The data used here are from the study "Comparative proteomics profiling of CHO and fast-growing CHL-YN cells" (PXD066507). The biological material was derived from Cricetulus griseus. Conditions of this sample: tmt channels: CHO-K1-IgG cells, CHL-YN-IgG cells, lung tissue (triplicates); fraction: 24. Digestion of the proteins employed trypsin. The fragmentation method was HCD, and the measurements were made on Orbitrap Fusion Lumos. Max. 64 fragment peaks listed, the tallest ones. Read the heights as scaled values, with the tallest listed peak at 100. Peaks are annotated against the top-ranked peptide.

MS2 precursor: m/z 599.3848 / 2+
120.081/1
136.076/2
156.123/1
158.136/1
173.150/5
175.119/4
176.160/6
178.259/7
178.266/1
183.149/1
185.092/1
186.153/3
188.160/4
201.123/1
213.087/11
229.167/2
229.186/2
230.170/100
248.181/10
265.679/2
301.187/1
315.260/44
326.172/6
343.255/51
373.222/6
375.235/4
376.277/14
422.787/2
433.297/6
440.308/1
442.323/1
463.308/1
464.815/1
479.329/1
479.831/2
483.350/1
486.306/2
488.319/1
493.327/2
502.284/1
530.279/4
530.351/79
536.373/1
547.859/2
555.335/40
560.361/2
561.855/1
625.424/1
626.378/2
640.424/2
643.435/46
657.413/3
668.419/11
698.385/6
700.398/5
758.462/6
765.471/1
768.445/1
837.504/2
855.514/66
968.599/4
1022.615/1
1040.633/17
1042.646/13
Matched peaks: {"y1 +K[TMT6plex]": 376.277, "y2 +G": 433.297, "y3 +P": 530.351, "y4 +L": 643.435, "y5 +D": 758.462, "y6 +P": 855.514, "b1 +[TMT6plex]-L": 343.255, "b2 +P": 440.308, "b3 +D": 555.335, "b4 +L": 668.419, "b5 +P": 765.471, "y4-H2O": 625.424, "y6-H2O": 837.504, "a1": 315.260, "a4": 640.424, "int(PD-CO)": 185.092, "int(PD)": 213.087, "int(PDL)": 326.172, "cleaved tag": 230.170}
Candidate: [TMT6plex]-LPDLPGK[TMT6plex], 99%
Modifications: a TMT 6/10/11-plex tag on the N-terminus and a TMT 6/10/11-plex tag on K7; Chemical formula: C50[13C]8H98N10[15N]2O14; Residues whose order the peaks leave open: none